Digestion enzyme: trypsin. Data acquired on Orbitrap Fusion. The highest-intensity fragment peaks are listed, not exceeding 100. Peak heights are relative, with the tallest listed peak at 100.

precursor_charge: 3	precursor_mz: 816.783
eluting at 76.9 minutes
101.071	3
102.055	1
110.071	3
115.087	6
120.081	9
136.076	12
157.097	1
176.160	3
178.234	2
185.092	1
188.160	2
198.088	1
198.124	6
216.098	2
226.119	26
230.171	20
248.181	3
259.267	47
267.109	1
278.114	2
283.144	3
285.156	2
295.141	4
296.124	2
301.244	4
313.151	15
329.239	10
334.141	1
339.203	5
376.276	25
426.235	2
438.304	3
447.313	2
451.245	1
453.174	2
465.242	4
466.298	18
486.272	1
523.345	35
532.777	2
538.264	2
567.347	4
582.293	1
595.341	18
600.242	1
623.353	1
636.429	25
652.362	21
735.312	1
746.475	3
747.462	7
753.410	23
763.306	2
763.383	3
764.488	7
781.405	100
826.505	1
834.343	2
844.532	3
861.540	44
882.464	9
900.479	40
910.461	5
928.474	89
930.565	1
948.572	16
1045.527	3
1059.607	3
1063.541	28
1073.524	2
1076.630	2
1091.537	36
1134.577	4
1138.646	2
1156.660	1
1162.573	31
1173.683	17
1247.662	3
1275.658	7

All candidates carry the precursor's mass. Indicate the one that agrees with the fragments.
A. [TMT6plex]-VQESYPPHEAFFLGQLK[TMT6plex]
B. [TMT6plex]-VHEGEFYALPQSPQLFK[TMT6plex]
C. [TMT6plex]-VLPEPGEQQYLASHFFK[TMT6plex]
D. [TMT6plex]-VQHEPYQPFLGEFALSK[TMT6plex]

B: [TMT6plex]-VHEGEFYALPQSPQLFK[TMT6plex]. b and y ion matches: 2 for A, 17 for B, 3 for C and 2 for D.

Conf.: secure, 99%
Peak assignments:
- 376.276: y1
- 523.345: y2
- 636.429: y3
- 764.488: y4
- 861.540: y5
- 948.572: y6
- 1076.630: y7
- 1173.683: y8
- 329.239: b1
- 466.298: b2
- 595.341: b3
- 652.362: b4
- 781.405: b5
- 928.474: b6
- 1091.537: b7
- 1162.573: b8
- 1275.658: b9
- 746.475: y4-H2O
- 747.462: y4-NH3
- 930.565: y6-H2O
- 1059.607: y7-NH3
- 1156.660: y8-NH3
- 910.461: b6-H2O
- 1073.524: b7-H2O
- 301.244: a1
- 438.304: a2
- 567.347: a3
- 753.410: a5
- 900.479: a6
- 1063.541: a7
- 1134.577: a8
- 1247.662: a9
- 157.097: int. SP-CO
- 185.092: int. SP
- 198.088: int. QS-H2O
- 198.124: int. PQ-CO
- 216.098: int. QS
- 226.119: int. PQ
- 267.109: int. HE
- 295.141: int. PQS-H2O
- 313.151: int. PQS
- 334.141: int. GEF
- 339.203: int. LPQ
- 426.235: int. LPQS
- 453.174: int. HEGE
- 486.272: int. PQLF
- 538.264: int. PQSPQ
- 101.071: Q immonium
- 102.055: E immonium
- 110.071: H immonium
- 120.081: F immonium
- 136.076: Y immonium
- 230.171: whole tag